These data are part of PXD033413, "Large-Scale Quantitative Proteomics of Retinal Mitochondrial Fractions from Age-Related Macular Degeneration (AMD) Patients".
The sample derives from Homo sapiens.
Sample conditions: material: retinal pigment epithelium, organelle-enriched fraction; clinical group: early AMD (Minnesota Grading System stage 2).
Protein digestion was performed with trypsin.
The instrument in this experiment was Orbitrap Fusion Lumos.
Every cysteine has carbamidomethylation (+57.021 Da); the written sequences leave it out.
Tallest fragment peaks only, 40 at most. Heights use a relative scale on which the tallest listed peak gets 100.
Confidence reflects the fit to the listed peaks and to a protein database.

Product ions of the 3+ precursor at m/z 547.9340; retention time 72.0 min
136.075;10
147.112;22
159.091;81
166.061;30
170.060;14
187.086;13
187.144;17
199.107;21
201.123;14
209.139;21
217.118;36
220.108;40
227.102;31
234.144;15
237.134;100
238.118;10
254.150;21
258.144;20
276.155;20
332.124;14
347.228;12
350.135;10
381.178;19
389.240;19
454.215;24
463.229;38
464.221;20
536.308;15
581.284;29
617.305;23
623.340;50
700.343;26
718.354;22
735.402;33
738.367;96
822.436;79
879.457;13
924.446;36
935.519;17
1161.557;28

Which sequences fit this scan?
VHPEPGTWDSFLEK
Confidence in the match: 0.99
Next best: n/a

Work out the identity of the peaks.
147.112 [y1], 159.091 [imm(W)], 199.107 [internal PE-CO], 209.139 [a2], 227.102 [internal PE], 237.134 [b2], 258.144 [y2-H2O], 276.155 [y2], 332.124 [internal DSF-H2O], 350.135 [internal DSF], 381.178 [internal PEPG], 389.240 [y3], 454.215 [y7-NH3++], 463.229 [b4], 536.308 [y4], 581.284 [y10-H2O++], 617.305 [b6], 623.340 [y5], 700.343 [b7-H2O], 718.354 [b7], 738.367 [y6], 924.446 [y7], 1161.557 [y10-H2O]

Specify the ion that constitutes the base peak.
Ion b2 is the peak at m/z 237.134: the first 2 residues (VH), charge 1+.

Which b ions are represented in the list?
b2, b4, b6 and b7.